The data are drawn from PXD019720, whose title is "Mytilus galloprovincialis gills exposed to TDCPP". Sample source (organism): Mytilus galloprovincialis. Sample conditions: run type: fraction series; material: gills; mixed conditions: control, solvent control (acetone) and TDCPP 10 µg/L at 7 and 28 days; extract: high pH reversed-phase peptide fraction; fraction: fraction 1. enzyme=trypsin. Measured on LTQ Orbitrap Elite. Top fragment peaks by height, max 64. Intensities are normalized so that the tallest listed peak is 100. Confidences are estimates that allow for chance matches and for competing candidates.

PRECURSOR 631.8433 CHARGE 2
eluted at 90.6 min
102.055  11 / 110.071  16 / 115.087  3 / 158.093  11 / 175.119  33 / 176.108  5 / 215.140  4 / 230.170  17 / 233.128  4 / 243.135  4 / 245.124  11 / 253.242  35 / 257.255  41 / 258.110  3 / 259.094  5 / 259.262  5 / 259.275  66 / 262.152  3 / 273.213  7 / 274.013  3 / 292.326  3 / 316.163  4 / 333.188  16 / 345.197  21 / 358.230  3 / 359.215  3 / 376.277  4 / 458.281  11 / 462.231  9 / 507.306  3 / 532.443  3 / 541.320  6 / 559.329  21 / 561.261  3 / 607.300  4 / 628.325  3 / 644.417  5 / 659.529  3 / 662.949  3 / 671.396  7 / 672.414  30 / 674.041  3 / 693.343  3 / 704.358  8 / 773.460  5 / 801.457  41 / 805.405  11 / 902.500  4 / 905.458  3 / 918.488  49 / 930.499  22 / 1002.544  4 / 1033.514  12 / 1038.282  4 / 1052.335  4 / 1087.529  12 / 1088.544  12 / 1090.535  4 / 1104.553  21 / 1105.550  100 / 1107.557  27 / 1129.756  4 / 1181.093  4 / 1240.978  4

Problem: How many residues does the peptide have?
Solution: Peptide length = 9 residues.

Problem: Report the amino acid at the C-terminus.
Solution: Arginine [R].

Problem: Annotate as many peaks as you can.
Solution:
| m/z | ion |
|---|---|
| 918.488 | y(8) |
| 801.457 | b(5) |
| 175.119 | y(1) |
| 672.414 | b(4) |
| 930.499 | b(6) |
| 559.329 | b(3) |
| 345.197 | b(1) |
| 230.170 | whole tag |
| 333.188 | y(3) |
| 245.124 | y(2)-17 |
| 805.405 | y(7) |
| 158.093 | y(1)-17 |
| 102.055 | imm. E |
| 458.281 | b(2) |
| 462.231 | y(4) |
| 704.358 | y(6) |
| 541.320 | b(3)-18 |
| 773.460 | a(5) |
| 644.417 | a(4) |
| 902.500 | a(6) |
| 316.163 | y(3)-17 |
| 262.152 | y(2) |

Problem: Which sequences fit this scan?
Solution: [+229.1629]-DLTLEEASR, 99%

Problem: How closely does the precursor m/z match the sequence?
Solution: Theoretical m/z 631.8431; mass error +0.3 ppm.

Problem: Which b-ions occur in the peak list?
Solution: b1, b2, b3, b4, b5 and b6.

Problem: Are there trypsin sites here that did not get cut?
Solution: None present.